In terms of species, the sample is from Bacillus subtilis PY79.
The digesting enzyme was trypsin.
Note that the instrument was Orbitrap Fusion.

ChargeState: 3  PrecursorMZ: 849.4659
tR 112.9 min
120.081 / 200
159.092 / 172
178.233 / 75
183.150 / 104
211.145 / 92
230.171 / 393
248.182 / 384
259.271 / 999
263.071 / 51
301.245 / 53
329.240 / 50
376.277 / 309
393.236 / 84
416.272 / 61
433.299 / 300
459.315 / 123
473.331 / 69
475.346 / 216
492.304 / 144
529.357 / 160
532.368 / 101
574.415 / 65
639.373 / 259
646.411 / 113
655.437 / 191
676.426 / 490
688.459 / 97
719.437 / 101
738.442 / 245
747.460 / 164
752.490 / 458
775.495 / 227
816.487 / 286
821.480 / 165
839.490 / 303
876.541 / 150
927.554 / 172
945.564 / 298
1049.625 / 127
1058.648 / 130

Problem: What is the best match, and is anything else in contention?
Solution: (+229.16)-YVFVTPLWNFSFPPVM(+15.99)K(+229.16), 98%

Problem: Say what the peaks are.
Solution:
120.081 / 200 [immonium F]
159.092 / 172 [immonium W]
178.233 / 75 [unknown]
183.150 / 104 [unknown]
211.145 / 92 [unknown]
230.171 / 393 [cleaved tag]
248.182 / 384 [unknown]
259.271 / 999 [unknown]
263.071 / 51 [unknown]
301.245 / 53 [unknown]
329.240 / 50 [unknown]
376.277 / 309 [y1]
393.236 / 84 [b1]
416.272 / 61 [unknown]
433.299 / 300 [unknown]
459.315 / 123 [y2-CH4SO]
473.331 / 69 [unknown]
475.346 / 216 [unknown]
492.304 / 144 [b2]
529.357 / 160 [unknown]
532.368 / 101 [unknown]
574.415 / 65 [unknown]
639.373 / 259 [b3]
646.411 / 113 [unknown]
655.437 / 191 [y4-CH4SO]
676.426 / 490 [unknown]
688.459 / 97 [unknown]
719.437 / 101 [y4]
738.442 / 245 [b4]
747.460 / 164 [unknown]
752.490 / 458 [y5-CH4SO]
775.495 / 227 [unknown]
816.487 / 286 [y5]
821.480 / 165 [b5-H2O]
839.490 / 303 [b5]
876.541 / 150 [unknown]
927.554 / 172 [unknown]
945.564 / 298 [unknown]
1049.625 / 127 [b7]
1058.648 / 130 [unknown]